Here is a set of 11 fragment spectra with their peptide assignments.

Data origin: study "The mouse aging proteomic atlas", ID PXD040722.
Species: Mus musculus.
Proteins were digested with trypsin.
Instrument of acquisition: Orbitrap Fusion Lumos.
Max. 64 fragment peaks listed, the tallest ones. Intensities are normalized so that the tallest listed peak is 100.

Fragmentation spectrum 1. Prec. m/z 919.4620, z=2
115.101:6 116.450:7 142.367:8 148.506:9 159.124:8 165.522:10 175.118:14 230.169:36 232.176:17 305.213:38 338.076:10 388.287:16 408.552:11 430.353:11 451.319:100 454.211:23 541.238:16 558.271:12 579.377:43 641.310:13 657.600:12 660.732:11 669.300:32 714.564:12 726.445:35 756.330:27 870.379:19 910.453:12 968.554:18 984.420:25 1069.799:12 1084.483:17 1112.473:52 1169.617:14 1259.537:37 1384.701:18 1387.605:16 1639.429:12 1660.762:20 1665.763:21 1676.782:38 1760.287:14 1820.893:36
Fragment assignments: 451.319 is y1, 579.377 is y2, 726.445 is y3, 968.554 is y5, 1169.617 is y7, 1384.701 is y9, 454.211 is b1, 541.238 is b2, 669.300 is b3, 756.330 is b4, 870.379 is b5, 984.420 is b6, 1112.473 is b7, 1259.537 is b8, 1387.605 is b9, 641.310 is a3, 1084.483 is a7, 910.453 is parent-H2O 2+, 305.213 is cleaved tag
Ranking:
- [+304.2071]-C[+45.9877]SQSNNQFQK[+304.2071], probability 90%
From protein: Active breakpoint cluster region-related protein (Abr, Q5SSL4) | Observed mass: 1836.909 Da

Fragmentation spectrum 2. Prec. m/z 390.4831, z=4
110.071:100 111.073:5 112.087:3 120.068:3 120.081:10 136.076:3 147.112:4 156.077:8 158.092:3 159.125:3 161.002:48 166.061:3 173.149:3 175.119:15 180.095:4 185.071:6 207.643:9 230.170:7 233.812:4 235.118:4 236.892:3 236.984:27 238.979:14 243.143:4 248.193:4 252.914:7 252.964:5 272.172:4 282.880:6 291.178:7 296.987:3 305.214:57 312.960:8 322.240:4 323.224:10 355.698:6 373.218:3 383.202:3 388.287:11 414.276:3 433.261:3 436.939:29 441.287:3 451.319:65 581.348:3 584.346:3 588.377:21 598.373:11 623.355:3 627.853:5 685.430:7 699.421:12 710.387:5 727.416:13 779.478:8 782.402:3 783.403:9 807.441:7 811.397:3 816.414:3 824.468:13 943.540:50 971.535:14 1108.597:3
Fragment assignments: 451.319 is y1, 588.377 is y2, 373.218 is y6 3+, 598.373 is b2, 727.416 is b3, 243.143 is b3 3+, 824.468 is b4, 971.535 is b5, 1108.597 is b6, 581.348 is b2-NH3, 291.178 is b2-NH3 2+, 710.387 is b3-NH3, 355.698 is b3-NH3 2+, 807.441 is b4-NH3, 414.276 is a1, 699.421 is a3, 943.540 is a5, 383.202 is internal-REP, 110.071 is immonium H, 112.087 is immonium R-NH3, 120.081 is immonium F, 305.214 is cleaved tag, 111.073 is immonium H iso1
Ranking:
- [+304.2071]-HREPFHK[+304.2071], probability 99%
Precursor mass error: +0.5 ppm | Explained intensity: 58% | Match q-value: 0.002 | From protein: Probable leucine--tRNA ligase, mitochondrial (Lars2, Q8VDC0) | Observed mass: 1557.903 Da

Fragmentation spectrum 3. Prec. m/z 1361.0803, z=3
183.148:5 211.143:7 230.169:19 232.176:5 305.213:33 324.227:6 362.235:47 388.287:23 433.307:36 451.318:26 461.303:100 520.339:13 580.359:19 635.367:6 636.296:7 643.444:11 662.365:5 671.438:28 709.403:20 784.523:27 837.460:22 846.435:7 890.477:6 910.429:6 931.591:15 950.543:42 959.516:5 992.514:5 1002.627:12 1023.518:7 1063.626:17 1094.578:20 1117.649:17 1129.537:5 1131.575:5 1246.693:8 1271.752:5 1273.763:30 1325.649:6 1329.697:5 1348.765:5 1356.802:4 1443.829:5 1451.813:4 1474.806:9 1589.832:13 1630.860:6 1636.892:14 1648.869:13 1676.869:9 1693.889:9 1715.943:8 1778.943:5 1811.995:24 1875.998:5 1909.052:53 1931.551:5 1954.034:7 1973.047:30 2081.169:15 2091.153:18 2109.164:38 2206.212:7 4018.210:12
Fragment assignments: 451.318 is y1, 580.359 is y2, 709.403 is y3, 837.460 is y4, 950.543 is y5, 1063.626 is y6, 1273.763 is y8, 1778.943 is y13, 1875.998 is y14, 1973.047 is y15, 362.235 is b1, 461.303 is b2, 671.438 is b4, 784.523 is b5, 931.591 is b6, 1002.627 is b7, 1117.649 is b8, 1246.693 is b9, 1474.806 is b11, 1589.832 is b12, 1676.869 is b13, 2109.164 is b14, 2206.212 is b15, 1356.802 is y9-CH4SO, 1443.829 is y10-CH4SO, 1811.995 is y14-CH4SO, 1909.052 is y15-CH4SO, 2091.153 is b14-H2O, 433.307 is a2, 643.444 is a4, 1648.869 is a13, 2081.169 is a14, 183.148 is internal-PI-CO, 211.143 is internal-PI, 324.227 is internal-PII, 520.339 is internal-SK[+304.2071], 635.367 is internal-DSK[+304.2071], 305.213 is cleaved tag
Ranking:
- [+304.2071]-GVPIIFADELDDSK[+304.2071]PPPSSSM[+15.9949]PLILQEEK[+304.2071], probability 99%
Precursor mass error: +0.7 ppm | Explained intensity: 79% | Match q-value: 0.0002 | From protein: Dystroglycan 1 (Dag1, Q62165) | Observed mass: 4080.219 Da

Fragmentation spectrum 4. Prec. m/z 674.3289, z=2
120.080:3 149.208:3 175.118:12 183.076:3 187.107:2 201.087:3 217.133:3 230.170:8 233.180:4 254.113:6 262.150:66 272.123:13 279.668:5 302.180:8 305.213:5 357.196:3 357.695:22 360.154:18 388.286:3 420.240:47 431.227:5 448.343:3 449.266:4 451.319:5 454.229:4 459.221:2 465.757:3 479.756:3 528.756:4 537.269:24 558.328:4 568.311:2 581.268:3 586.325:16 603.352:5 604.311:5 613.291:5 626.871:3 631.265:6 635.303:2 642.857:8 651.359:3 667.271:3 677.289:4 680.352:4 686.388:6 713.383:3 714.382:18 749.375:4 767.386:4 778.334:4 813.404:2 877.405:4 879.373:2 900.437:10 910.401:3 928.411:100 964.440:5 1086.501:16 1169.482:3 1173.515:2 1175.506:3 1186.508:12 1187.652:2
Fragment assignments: 175.118 is y1, 262.150 is y2, 581.268 is y5, 928.411 is y8, 420.240 is b1, 680.352 is b3, 767.386 is b4, 1086.501 is b7, 360.154 is y3-NH3, 910.401 is y8-H2O, 749.375 is b4-H2O, 667.271 is internal-PYSFGD, 120.080 is immonium F, 305.213 is cleaved tag
Ranking:
- [+304.2071]-DPYSFGDSR, probability 99%
Precursor mass error: +0.4 ppm | Explained intensity: 51% | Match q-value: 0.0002 | From protein: Nuclear receptor coactivator 5 (Ncoa5, Q91W39) | Observed mass: 1346.643 Da

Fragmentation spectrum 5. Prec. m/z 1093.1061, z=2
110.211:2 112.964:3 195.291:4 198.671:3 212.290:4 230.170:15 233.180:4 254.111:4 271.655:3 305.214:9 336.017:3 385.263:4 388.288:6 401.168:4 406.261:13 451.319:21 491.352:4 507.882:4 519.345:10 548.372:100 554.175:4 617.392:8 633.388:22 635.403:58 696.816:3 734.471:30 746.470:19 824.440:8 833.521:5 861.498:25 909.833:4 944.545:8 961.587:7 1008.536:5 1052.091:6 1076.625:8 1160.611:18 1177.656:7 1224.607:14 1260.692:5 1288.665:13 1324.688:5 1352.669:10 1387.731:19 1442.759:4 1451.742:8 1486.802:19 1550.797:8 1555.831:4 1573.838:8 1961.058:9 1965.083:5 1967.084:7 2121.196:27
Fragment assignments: 451.319 is y1, 548.372 is y2, 635.403 is y3, 734.471 is y4, 1076.625 is y7, 406.261 is b1, 519.345 is b2, 633.388 is b3, 746.470 is b4, 861.498 is b5, 1008.536 is b6, 1224.607 is b8, 1352.669 is b9, 1451.742 is b10, 1550.797 is b11, 617.392 is y3-H2O, 1160.611 is b8-CH4SO, 1288.665 is b9-CH4SO, 1387.731 is b10-CH4SO, 1486.802 is b11-CH4SO, 1573.838 is b12-CH4SO, 491.352 is a2, 305.214 is cleaved tag
Ranking:
- [+304.2071]-TLNLDM[+15.9949]TDQVVSPK[+304.2071], probability 99%
Precursor mass error: +0.9 ppm | Explained intensity: 72% | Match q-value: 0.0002 | From protein: Protein ABHD18 (Abhd18, Q8C1A9) | Observed mass: 2184.198 Da

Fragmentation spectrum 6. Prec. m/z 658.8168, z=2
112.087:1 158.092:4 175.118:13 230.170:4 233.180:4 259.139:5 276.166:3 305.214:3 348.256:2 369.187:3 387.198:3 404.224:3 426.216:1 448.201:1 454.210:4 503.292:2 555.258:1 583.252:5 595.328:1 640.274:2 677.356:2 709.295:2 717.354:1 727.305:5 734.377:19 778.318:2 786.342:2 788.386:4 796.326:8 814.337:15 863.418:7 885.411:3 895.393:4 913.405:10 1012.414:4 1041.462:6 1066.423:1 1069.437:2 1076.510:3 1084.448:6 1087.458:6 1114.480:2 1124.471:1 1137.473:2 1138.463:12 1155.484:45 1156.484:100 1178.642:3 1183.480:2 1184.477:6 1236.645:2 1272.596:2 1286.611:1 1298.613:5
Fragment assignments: 175.118 is y1, 276.166 is y2, 404.224 is y3, 503.292 is y4, 677.356 is y6, 734.377 is y7, 863.418 is y8, 454.210 is b1, 583.252 is b2, 640.274 is b3, 727.305 is b4, 814.337 is b5, 913.405 is b6, 1041.462 is b7, 158.092 is y1-NH3, 259.139 is y2-NH3, 387.198 is y3-NH3, 717.354 is y7-NH3, 709.295 is b4-H2O, 796.326 is b5-H2O, 895.393 is b6-H2O, 426.216 is a1, 555.258 is a2, 786.342 is a5, 885.411 is a6, 112.087 is immonium R-NH3, 305.214 is cleaved tag
Ranking:
- [+304.2071]-C[+45.9877]EGSSVQTR, probability 90%
From protein: Thrombospondin-1 (Thbs1, P35441) | Observed mass: 1315.619 Da

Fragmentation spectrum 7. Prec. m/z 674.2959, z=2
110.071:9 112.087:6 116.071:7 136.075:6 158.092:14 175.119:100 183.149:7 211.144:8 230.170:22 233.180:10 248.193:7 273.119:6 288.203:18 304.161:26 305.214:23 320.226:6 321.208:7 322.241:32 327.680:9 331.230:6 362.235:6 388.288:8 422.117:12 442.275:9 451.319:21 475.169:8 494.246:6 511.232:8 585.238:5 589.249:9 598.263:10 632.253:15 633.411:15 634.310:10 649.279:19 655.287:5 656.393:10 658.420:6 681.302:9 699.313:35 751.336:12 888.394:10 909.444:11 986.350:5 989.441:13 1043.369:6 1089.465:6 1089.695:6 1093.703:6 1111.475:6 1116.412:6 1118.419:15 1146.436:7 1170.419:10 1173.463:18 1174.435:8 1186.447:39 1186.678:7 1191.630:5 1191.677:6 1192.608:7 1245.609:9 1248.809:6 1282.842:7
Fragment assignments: 175.119 is y1, 649.279 is y5, 986.350 is y8, 362.235 is b1, 511.232 is b2, 598.263 is b3, 699.313 is b4, 909.444 is b6, 1173.463 is b8, 158.092 is y1-NH3, 273.119 is y2-NH3, 422.117 is y3-NH3, 632.253 is y5-NH3, 681.302 is b4-H2O, 475.169 is internal-PLC[+45.9877]D, 112.087 is immonium R-NH3, 305.214 is cleaved tag
Ranking:
- [+304.2071]-GC[+45.9877]STPLC[+45.9877]DR, probability 90%
From protein: Fatty acid CoA ligase Acsl3 (Acsl3, Q9CZW4) | Observed mass: 1346.577 Da

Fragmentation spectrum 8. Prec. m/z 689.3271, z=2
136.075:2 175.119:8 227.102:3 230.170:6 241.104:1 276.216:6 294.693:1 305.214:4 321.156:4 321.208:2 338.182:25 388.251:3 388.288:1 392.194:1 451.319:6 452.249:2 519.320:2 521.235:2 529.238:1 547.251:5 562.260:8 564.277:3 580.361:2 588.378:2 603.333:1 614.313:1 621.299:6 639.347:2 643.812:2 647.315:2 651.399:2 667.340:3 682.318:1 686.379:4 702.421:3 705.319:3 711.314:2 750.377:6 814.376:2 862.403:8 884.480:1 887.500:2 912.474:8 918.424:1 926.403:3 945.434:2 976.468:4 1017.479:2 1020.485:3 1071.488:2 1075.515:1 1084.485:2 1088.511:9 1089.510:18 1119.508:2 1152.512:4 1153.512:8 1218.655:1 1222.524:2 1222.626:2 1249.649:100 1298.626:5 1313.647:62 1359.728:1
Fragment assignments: 175.119 is y1, 338.182 is y2, 564.277 is y4, 711.314 is y5, 926.403 is y8, 452.249 is b1, 667.340 is b4, 814.376 is b5, 321.156 is y2-NH3, 547.251 is y4-NH3, 647.315 is y5-CH4SO, 862.403 is y8-CH4SO, 750.377 is b5-CH4SO, 976.468 is b7-CH4SO, 639.347 is a4, 136.075 is immonium Y, 305.214 is cleaved tag
Ranking:
- [+304.2071]-M[+15.9949]GGTM[+15.9949]PEYR, probability 90%
Precursor mass error: +0.5 ppm | Explained intensity: 21% | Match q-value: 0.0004 | From protein: Glycine N-acyltransferase (Glyat, Q91XE0) | Observed mass: 1376.640 Da

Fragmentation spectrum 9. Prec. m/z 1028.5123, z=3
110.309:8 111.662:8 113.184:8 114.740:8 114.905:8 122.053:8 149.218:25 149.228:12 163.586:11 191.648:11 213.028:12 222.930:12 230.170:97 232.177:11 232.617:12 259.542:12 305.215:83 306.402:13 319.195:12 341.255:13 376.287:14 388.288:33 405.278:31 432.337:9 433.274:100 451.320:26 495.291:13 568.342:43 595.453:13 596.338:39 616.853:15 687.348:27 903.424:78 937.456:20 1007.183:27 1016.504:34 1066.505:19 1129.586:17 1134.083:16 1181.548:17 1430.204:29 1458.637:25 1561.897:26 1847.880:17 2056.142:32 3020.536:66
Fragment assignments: 451.320 is y1, 687.348 is y3, 903.424 is y5, 1016.504 is y6, 1129.586 is y7, 1561.897 is y8, 433.274 is b1, 596.338 is b2, 937.456 is b5-CH4SO, 1066.505 is b6-CH4SO, 1458.637 is b9-CH4SO, 405.278 is a1, 568.342 is a2, 1007.183 is parent-CH4SO 3+, 305.215 is cleaved tag
Ranking:
- [+304.2071]-QYM[+15.9949]EEENYDK[+304.2071]IISEC[+45.9877]SK[+304.2071], probability 90%
Observed mass: 3082.515 Da

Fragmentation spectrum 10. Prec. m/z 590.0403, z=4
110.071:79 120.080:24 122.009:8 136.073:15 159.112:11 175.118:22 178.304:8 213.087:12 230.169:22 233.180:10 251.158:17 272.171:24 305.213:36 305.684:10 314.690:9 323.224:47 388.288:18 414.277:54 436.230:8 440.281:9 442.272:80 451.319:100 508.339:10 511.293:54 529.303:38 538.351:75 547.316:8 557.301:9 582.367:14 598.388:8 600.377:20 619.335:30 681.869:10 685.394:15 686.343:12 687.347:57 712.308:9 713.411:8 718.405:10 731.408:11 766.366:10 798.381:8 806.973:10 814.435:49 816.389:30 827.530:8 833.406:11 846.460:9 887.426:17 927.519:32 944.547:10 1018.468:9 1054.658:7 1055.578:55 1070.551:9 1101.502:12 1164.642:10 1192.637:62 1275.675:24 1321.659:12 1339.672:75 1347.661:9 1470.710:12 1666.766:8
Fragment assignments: 451.319 is y1, 538.351 is y2, 687.347 is y3, 816.389 is y4, 887.426 is y5, 1018.468 is y6, 442.272 is b1, 529.303 is b2, 314.690 is b3 2+, 685.394 is b4, 814.435 is b5, 927.519 is b6, 1055.578 is b7, 1192.637 is b8, 1339.672 is b9, 1470.710 is b10, 798.381 is y4-H2O, 1101.502 is y7-CH4SO, 511.293 is b2-H2O, 305.684 is b3-H2O 2+, 1275.675 is b9-CH4SO, 1321.659 is b9-H2O, 414.277 is a1, 600.377 is a3, 1164.642 is a8, 110.071 is immonium H, 305.213 is cleaved tag
Ranking:
- [+304.2071]-HSVGELQHM[+15.9949]MAEC[+45.9877]SK[+304.2071], probability 85%
From protein: Carnitine O-palmitoyltransferase 2, mitochondrial (Cpt2, P52825) | Observed mass: 2356.132 Da

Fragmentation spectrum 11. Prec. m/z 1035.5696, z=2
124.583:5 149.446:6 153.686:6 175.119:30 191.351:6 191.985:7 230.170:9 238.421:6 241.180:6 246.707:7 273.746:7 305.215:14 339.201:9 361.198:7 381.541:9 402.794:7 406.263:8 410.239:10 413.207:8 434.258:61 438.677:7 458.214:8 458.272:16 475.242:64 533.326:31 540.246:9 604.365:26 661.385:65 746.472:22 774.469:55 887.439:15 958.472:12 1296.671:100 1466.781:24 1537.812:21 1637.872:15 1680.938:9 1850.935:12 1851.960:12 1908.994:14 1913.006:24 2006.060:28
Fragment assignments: 175.119 is y1, 361.198 is y2, 475.242 is y3, 887.439 is y7, 958.472 is y8, 1296.671 is y11, 1466.781 is y13, 1537.812 is y14, 434.258 is b1, 533.326 is b2, 604.365 is b3, 661.385 is b4, 774.469 is b5, 458.214 is y3-NH3, 406.263 is a1, 746.472 is a5, 339.201 is internal-PLQ, 410.239 is internal-PLQA, 305.215 is cleaved tag
Ranking:
- [+304.2071]-EVAGIPLQAPTVDNWR, probability 99%
Precursor mass error: +0.8 ppm | Explained intensity: 72% | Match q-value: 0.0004 | From protein: Sulfotransferase 1C2 (Sult1c2, Q9D939) | Observed mass: 2069.125 Da